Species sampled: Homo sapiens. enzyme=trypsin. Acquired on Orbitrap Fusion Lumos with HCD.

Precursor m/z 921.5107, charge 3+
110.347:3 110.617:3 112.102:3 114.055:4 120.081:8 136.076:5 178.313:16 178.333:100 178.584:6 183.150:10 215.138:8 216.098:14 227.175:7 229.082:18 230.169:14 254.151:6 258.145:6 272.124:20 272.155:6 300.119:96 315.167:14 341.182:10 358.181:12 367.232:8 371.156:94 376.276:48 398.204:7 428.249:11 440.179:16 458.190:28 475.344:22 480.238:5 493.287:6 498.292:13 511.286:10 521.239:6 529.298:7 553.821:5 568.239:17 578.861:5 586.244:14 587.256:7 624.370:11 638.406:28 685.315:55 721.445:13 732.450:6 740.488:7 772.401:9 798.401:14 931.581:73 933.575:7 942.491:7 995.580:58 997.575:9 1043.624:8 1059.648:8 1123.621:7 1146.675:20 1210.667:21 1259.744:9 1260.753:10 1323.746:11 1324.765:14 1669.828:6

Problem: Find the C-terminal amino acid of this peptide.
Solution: Lysine (K).

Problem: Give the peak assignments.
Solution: 376.28 = y1 +K(+229.16) | 475.34 = y2 +V | 638.41 = y3 +Y | 995.58 = y6 +PLM(+15.99) | 498.29 = y6^2+ | 1210.67 = y8 +SQ | 1323.75 = y9 +L | 114.06 = b1 +(+42.01)-A | 229.08 = b2 +D | 300.12 = b3 +A | 371.16 = b4 +A | 458.19 = b5 +S | 586.24 = b6 +Q | 685.32 = b7 +V | 798.40 = b8 +L | 721.45 = y4-64 | 931.58 = y6-64 | 1146.68 = y8-64 | 440.18 = b5-18 | 568.24 = b6-18 | 272.12 = a3 | 215.14 = LT internal | 216.10 = SQ internal | 227.18 = LL internal | 258.15 = LGS internal | 315.17 = SQV internal | 358.18 = PLM(+15.99) internal | 428.25 = SQVL internal | 521.24 = PLM(+15.99)Y internal | 136.08 = Imm-Y | 230.17 = intact tag

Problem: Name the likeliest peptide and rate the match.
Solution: (+42.01)-ADAASQVLLGSGLTILSQPLM(+15.99)YVK(+229.16)
Confidence in the match: almost certain
Also possible: none in contention

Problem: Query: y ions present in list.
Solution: y1, y2, y3, y6, y8 and y9.

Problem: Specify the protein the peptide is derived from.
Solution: Mitochondrial carrier homolog 2 (MTCH2, Q9Y6C9), residues 2 to 25.

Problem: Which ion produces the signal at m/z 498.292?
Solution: The peak at m/z 498.292 is the ion y6^2+, which here means the last 6 residues (PLMYVK), charge 2+.